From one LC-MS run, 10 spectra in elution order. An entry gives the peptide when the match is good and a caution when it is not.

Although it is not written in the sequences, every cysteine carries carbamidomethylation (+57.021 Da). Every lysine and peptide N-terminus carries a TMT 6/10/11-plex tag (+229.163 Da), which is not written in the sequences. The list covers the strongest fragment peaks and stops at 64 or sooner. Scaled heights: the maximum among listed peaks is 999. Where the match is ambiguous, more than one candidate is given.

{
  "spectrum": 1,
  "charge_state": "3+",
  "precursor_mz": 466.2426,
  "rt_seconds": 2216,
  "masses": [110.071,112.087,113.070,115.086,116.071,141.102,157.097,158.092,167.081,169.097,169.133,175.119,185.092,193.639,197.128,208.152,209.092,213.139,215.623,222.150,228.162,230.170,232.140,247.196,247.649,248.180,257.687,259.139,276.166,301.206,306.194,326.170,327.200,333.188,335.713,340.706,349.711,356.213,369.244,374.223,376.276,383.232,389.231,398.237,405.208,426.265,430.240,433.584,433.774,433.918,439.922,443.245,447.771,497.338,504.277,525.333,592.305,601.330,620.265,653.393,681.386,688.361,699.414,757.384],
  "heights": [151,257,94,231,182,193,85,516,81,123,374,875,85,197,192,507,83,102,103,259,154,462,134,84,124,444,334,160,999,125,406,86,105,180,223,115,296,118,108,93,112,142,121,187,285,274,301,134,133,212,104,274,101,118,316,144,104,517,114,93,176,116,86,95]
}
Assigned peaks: y1 175.119; y2 276.166; y3 405.208; y4 504.277; y5 601.330; y6 688.361; b1++ 193.639; b2++ 222.150; y1-NH3 158.092; y2-NH3 259.139; y7-H3PO4 757.384; b2-NH3 426.265; b3-NH3 525.333; b4-H3PO4++ 306.194; b5-H3PO4++ 349.711; b6-H3PO4++ 398.237; b7-H3PO4++ 447.771; parent-H3PO4+++ 433.584; int. GV 157.097; int. SP-H2O 167.081; int. PV-CO 169.133; int. SP 185.092; int. PV 197.128; int. PVE 326.170; Imm-R-NH3 112.087; intact tag 230.170; parent-H3PO4+++ isotope 433.918
Proposed peptides:
1) RGVS(+79.97)SPVETR (0.95)

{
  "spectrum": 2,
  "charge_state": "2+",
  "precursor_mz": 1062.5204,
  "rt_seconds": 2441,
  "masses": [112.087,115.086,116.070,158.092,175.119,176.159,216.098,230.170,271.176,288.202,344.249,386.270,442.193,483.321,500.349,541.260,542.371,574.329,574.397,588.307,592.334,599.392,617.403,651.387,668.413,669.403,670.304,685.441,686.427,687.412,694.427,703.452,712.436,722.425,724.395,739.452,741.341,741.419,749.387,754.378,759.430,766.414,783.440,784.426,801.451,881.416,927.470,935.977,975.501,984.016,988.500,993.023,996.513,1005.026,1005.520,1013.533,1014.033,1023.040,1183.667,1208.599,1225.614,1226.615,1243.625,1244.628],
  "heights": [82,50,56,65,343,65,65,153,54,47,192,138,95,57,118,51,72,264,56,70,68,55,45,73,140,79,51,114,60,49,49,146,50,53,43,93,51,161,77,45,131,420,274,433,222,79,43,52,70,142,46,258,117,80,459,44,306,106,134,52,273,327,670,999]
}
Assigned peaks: y1 175.119; y2 288.202; y5 574.329; y9 988.500; y12 1243.625; b1 386.270; b2 542.371; b3 599.392; b5 881.416; y1-NH3 158.092; y2-NH3 271.176; y7-H2O 784.426; y12-H2O 1225.614; b4-H3PO4 668.413; b5-H3PO4 783.440; parent-H3PO4++ 1013.533; int. ASG 216.098; int. PASGE 442.193; int. PASGEV 541.260; Imm-R-NH3 112.087; intact tag 230.170; y12-H2O isotope 1226.615; y12 isotope 1244.628
Proposed peptides:
1) RRGS(+79.97)DPASGEVEASQLR (0.95)

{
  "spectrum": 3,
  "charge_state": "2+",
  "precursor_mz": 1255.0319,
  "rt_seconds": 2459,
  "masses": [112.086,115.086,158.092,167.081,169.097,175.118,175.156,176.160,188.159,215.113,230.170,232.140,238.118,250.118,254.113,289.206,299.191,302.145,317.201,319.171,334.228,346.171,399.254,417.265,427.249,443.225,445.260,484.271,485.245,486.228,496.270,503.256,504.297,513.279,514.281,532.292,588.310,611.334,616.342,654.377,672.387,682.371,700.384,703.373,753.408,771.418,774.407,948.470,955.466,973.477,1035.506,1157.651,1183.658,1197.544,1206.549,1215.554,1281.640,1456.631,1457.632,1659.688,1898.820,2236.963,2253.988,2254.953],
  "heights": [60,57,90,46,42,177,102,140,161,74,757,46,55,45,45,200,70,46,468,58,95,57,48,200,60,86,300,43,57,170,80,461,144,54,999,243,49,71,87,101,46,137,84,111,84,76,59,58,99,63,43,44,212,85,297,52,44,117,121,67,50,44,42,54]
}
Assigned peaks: y1 175.118; y2 232.140; y3 319.171; y5 503.256; y6 616.342; y7 703.373; y8 774.407; y10 948.470; y11 1035.506; y15 1456.631; b1 317.201; b2 445.260; b3 532.292; b5 700.384; b6 771.418; y1-NH3 158.092; y2-NH3 215.113; y3-NH3 302.145; y5-H2O 485.245; y5-NH3 486.228; b2-H2O 427.249; b3-H2O 514.281; b4-H2O 611.334; b5-H2O 682.371; b6-H2O 753.408; b8-H3PO4 955.466; b22-H3PO4 2236.963; a1 289.206; a2 417.265; a3 504.297; a5 672.387; int. PA 169.097; Imm-R-NH3 112.086; intact tag 230.170; y15 isotope 1457.632
Proposed peptides:
1) SQSPAAS(+79.97)DCSSSSSSASLPSSGR (0.60)
2) SQSPAASDCS(+79.97)SSSSSASLPSSGR (0.10)
3) SQSPAASDCSSS(+79.97)SSSASLPSSGR (0.10)
4) SQSPAASDCSS(+79.97)SSSSASLPSSGR (0.05)
The peaks do not settle the modification site.

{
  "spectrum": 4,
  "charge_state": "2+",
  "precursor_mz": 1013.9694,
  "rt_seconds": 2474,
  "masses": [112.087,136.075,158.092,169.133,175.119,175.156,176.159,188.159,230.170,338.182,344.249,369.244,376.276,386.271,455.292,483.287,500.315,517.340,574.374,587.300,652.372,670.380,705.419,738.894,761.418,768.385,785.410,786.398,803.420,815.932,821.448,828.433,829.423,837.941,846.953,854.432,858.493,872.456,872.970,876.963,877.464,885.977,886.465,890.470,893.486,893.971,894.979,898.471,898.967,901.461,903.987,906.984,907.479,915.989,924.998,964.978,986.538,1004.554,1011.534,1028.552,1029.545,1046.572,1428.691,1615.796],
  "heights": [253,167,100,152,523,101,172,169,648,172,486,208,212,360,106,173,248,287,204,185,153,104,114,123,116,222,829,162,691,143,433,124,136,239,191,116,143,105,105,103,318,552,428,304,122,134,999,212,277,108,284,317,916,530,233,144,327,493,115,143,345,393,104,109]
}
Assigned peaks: y1 175.119; y2 338.182; b1 386.271; b2 500.315; b5 803.420; y1-NH3 158.092; b2-NH3 483.287; b4-H2O 670.380; b5-H2O 785.410; b5-NH3 786.398; b7-H2O 1028.552; parent-H3PO4++ 964.978; Imm-R-NH3 112.087; Imm-Y 136.075; intact tag 230.170
Proposed peptides:
1) RNSTDSRPVS(+79.97)VT(+79.97)YR (0.40)
2) RNSTDS(+79.97)RPVSVT(+79.97)YR (0.30)
3) RNSTDS(+79.97)RPVS(+79.97)VTYR (0.10)
4) RNS(+79.97)TDS(+79.97)RPVSVTYR (0.05)
The peaks do not settle the modification site.

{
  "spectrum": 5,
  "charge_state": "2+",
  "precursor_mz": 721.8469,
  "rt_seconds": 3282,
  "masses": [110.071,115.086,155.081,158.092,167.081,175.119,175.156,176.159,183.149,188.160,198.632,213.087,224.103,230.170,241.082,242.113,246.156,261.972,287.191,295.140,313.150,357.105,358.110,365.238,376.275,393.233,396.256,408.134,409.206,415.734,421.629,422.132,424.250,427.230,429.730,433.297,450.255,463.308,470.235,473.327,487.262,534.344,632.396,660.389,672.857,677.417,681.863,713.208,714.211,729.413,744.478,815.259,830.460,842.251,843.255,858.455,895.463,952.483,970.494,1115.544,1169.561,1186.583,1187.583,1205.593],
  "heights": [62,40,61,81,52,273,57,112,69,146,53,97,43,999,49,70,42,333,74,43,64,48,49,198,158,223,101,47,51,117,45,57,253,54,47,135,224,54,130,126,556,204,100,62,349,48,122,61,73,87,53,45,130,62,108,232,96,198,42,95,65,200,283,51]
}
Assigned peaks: y1 175.119; y2 246.156; y5 487.262; b1 393.233; b2 450.255; b4 660.389; y1-NH3 158.092; y5-NH3 470.235; y9-H3PO4 895.463; y10-H3PO4 952.483; b5-H3PO4 729.413; b6-H3PO4 858.455; a1 365.238; a4 632.396; parent-H3PO4++ 672.857; int. PGS-H2O 224.103; int. PGS 242.113; int. PGSA 313.150; intact tag 230.170
Proposed peptides:
1) YGPLS(+79.97)EPGSAR (0.99)

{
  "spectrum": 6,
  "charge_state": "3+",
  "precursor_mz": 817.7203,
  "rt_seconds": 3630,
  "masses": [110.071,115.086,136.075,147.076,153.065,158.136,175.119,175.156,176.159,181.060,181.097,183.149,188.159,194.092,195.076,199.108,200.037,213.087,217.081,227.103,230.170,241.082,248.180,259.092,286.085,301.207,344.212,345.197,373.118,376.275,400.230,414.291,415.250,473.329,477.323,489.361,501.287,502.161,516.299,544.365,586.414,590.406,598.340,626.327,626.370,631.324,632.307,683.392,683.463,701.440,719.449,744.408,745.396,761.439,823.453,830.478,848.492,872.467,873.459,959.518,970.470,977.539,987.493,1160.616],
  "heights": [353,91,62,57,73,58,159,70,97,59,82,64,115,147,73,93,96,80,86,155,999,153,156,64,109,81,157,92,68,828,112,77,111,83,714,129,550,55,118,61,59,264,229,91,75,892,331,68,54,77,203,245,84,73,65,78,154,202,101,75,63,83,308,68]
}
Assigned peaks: y1 376.275; y2 477.323; y3 590.406; y4 719.449; y5 848.492; y6 977.539; b1 344.212; b2 415.250; b3 516.299; b4 631.324; b5 744.408; b6 872.467; y4-H2O 701.440; y5-H2O 830.478; y6-H2O 959.518; intact tag 230.170
Proposed peptides:
1) NATDLQNS(+79.97)SM(+15.99)SEEELTK (0.40)
2) NATDLQNSS(+79.97)M(+15.99)SEEELTK (0.30)
3) NATDLQNSSM(+15.99)S(+79.97)EEELTK (0.25)
The peaks do not settle the modification site.

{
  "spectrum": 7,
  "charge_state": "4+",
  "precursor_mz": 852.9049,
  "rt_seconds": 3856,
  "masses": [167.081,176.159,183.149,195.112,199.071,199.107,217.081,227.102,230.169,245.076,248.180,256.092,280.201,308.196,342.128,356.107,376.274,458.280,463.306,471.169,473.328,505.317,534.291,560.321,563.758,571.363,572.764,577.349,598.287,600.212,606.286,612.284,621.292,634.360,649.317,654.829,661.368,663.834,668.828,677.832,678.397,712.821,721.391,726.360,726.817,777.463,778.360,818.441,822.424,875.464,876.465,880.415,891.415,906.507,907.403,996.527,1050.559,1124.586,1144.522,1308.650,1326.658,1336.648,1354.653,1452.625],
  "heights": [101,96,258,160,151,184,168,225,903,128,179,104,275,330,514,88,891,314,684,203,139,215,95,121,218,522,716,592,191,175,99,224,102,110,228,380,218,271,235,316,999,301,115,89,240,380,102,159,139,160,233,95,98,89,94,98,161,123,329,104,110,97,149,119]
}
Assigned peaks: y1 376.274; y2 463.306; y3 577.349; y4 678.397; y5 777.463; y6 906.507; y8 1050.559; y10 1308.650; y10++ 654.829; b5 891.415; b10 1452.625; b10++ 726.817; b13++ 880.415; y3-NH3 560.321; y4-NH3 661.368; b8-H3PO4 1144.522; b8-H3PO4++ 572.764; b9-H3PO4++ 621.292; b10-H3PO4 1354.653; b10-H3PO4++ 677.832; b11-H3PO4++ 726.360; int. PP 195.112; int. SE-H2O 199.071; int. PE-CO 199.107; int. SE 217.081; int. PE 227.102; int. ED 245.076; int. PLP 308.196; int. PED 342.128; int. PEDE 471.169; int. PPLPE 534.291; int. PEDEE 600.212; int. PPLPED 649.317; intact tag 230.169
Proposed peptides:
1) ERECSPSS(+79.97)PLPPLPEDEEGSEVTNSK (0.65)
2) ERECSPS(+79.97)SPLPPLPEDEEGSEVTNSK (0.30)
The peaks do not settle the modification site.

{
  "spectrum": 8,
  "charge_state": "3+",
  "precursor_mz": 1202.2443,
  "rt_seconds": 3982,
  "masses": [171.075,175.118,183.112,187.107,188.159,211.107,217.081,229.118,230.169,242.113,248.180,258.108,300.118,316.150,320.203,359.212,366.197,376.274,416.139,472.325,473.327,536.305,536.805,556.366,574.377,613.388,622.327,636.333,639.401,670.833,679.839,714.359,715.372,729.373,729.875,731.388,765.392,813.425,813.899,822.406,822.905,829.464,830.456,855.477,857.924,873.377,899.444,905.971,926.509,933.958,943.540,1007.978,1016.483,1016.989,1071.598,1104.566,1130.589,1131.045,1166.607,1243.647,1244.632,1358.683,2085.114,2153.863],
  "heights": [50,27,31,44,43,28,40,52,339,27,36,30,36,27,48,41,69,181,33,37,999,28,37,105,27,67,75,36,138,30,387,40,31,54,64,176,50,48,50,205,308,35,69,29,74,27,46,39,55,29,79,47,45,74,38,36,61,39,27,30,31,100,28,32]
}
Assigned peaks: y1 376.274; y2 473.327; y3 574.377; y9 1166.607; b1 359.212; b4 731.388; b4++ 366.197; b5 830.456; b6 943.540; b7 1071.598; b7++ 536.305; b9 1243.647; b9++ 622.327; b10 1358.683; b10++ 679.839; b11++ 729.373; b13++ 822.406; b14++ 857.924; y3-H2O 556.366; b4-NH3 714.359; b5-NH3 813.425; b6-NH3 926.509; b10-H2O++ 670.833; b13-NH3++ 813.899; b15-H3PO4++ 899.444; int. VS 187.107; int. EV-H2O 211.107; int. TD 217.081; int. EV 229.118; int. ADA 258.108; int. TDV 316.150; int. QGDD 416.139; intact tag 230.169; b7++ isotope 536.805; b11++ isotope 729.875; b13++ isotope 822.905
Proposed peptides:
1) ERTDVIQGDDVADAT(+79.97)SEVEVSSTSETTPK (0.45)
2) ERTDVIQGDDVADATSEVEVSSTSETT(+79.97)PK (0.20)
3) ERTDVIQGDDVADATSEVEVSSTS(+79.97)ETTPK (0.05)
4) ERTDVIQGDDVADATSEVEVSS(+79.97)TSETTPK (0.05)
The peaks do not settle the modification site.

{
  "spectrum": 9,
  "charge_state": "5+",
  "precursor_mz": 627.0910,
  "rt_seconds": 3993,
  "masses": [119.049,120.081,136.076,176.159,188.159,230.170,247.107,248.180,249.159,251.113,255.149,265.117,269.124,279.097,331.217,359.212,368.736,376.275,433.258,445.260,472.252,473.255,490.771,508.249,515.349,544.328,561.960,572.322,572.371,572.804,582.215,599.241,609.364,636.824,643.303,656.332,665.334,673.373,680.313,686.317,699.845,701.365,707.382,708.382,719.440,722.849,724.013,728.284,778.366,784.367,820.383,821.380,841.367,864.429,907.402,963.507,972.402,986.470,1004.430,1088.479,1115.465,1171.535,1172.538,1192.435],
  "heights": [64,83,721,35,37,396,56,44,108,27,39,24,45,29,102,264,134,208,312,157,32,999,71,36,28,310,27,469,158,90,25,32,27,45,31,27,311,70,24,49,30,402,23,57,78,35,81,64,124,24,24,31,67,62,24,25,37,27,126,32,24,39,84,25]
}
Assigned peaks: y1 376.275; y4++ 368.736; y5++ 433.258; y6++ 490.771; y8++ 636.824; y9++ 665.334; y10++ 722.849; b1 359.212; b2 473.255; b3 572.322; b4 701.365; b5 864.429; y2-NH3 515.349; y3-NH3 572.371; y4-NH3 719.440; y6-NH3 963.507; y9-H2O++ 656.332; y14-H2O++ 1004.430; a1 331.217; a2 445.260; a3 544.328; a4 673.373; int. YD 279.097; Imm-F 120.081; Imm-Y 136.076; intact tag 230.170
Proposed peptides:
1) ENVEYIEREES(+79.97)DGEYDEFGRK (0.98)

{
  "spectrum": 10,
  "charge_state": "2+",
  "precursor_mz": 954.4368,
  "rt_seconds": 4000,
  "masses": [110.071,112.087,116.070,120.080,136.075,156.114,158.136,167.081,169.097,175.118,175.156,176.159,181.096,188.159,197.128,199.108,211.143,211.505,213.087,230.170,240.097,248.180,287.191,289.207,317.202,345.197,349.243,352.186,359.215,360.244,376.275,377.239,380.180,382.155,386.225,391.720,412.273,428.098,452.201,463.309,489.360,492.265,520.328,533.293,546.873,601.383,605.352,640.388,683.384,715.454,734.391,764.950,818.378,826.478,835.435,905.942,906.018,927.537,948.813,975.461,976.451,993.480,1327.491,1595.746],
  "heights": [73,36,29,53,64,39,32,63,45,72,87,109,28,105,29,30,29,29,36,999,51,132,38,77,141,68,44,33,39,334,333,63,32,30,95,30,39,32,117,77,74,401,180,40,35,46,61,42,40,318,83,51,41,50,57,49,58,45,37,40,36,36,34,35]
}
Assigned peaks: y1 376.275; y2 463.309; y3 520.328; y6 835.435; b1 377.239; b2 492.265; b3 605.352; b4 734.391; b7-H3PO4 975.461; a1 349.243; Imm-F 120.080; intact tag 230.170
Proposed peptides:
1) FDIEGS(+79.97)DEADGSK (0.99)

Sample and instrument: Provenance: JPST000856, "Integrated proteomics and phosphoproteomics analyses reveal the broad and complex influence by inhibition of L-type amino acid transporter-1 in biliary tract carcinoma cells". Species sampled: Homo sapiens. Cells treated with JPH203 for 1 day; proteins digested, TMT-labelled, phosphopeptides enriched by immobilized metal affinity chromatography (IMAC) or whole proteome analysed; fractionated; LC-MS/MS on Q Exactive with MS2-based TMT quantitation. The sample: strain: KKU-213; material: biliary tract cancer cells; extract: IMAC phosphopeptide enrichment. Proteins were proteolysed with trypsin. Data acquired on Q Exactive.